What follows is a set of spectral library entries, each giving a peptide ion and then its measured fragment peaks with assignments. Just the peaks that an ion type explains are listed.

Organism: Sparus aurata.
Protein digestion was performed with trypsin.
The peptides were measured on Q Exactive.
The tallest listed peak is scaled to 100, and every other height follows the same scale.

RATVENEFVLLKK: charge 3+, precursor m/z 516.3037
Peak: 120.080, Intensity: 100 (immonium F) | Peak: 129.102, Intensity: 61 (y1-H2O) | Peak: 130.086, Intensity: 12 (y1-NH3) |
Peak: 147.112, Intensity: 18 (y1) | Peak: 173.127, Intensity: 27 (internal TV-CO) | Peak: 201.122, Intensity: 9 (internal TV) |
Peak: 219.148, Intensity: 21 (internal FV-CO) | Peak: 226.081, Intensity: 11 (internal EN-H2O) | Peak: 242.184, Intensity: 15 (internal LK) |
Peak: 244.091, Intensity: 9 (internal EN) | Peak: 247.142, Intensity: 11 (internal FV) | Peak: 275.206, Intensity: 22 (y2) |
Peak: 329.191, Intensity: 14 (b3) | Peak: 360.225, Intensity: 9 (internal FVL) | Peak: 388.289, Intensity: 16 (y3) |
Peak: 400.264, Intensity: 13 (a4) | Peak: 428.259, Intensity: 41 (b4) | Peak: 501.373, Intensity: 30 (y4) |
Peak: 529.306, Intensity: 11 (a5) | Peak: 557.301, Intensity: 44 (b5) | Peak: 600.440, Intensity: 29 (y5) |
Peak: 671.342, Intensity: 40 (b6) | Peak: 747.507, Intensity: 18 (y6) | Peak: 772.389, Intensity: 11 (a7) |
Peak: 800.384, Intensity: 40 (b7) | Peak: 947.452, Intensity: 9 (b8)
Assignment confidence: 99%

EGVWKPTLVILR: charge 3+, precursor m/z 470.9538
Peak: 102.055, Intensity: 27 (a1) | Peak: 159.091, Intensity: 89 (immonium W) | Peak: 175.118, Intensity: 80 (y1) |
Peak: 185.164, Intensity: 20 (internal LV-CO) | Peak: 199.179, Intensity: 38 (internal IL-CO) | Peak: 213.158, Intensity: 12 (internal LV) |
Peak: 227.174, Intensity: 14 (internal IL) | Peak: 271.175, Intensity: 20 (y2-NH3) | Peak: 288.201, Intensity: 44 (y2) |
Peak: 315.179, Intensity: 17 (internal WK) | Peak: 401.284, Intensity: 100 (y3) | Peak: 440.285, Intensity: 12 (internal KPTL) |
Peak: 454.203, Intensity: 16 (b4-H2O) | Peak: 500.352, Intensity: 81 (y4) | Peak: 613.436, Intensity: 18 (y5) |
Peak: 780.401, Intensity: 14 (b7-H2O) | Peak: 811.534, Intensity: 71 (y7)
Assignment confidence: 99%

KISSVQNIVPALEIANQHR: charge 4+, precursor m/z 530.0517
Peak: 175.118, Intensity: 77 (y1) | Peak: 282.180, Intensity: 39 (internal PAL) | Peak: 411.222, Intensity: 46 (internal PALE) |
Peak: 515.317, Intensity: 36 (b5) | Peak: 554.277, Intensity: 27 (y4) | Peak: 574.810, Intensity: 100 (y10^2) |
Peak: 625.313, Intensity: 71 (y5) | Peak: 643.375, Intensity: 26 (b6) | Peak: 729.422, Intensity: 44 (a7) |
Peak: 738.398, Intensity: 65 (y6) | Peak: 757.418, Intensity: 80 (b7) | Peak: 867.440, Intensity: 64 (y7) |
Peak: 870.502, Intensity: 35 (b8) | Peak: 980.524, Intensity: 46 (y8) | Peak: 1051.563, Intensity: 36 (y9)
Assignment confidence: 99%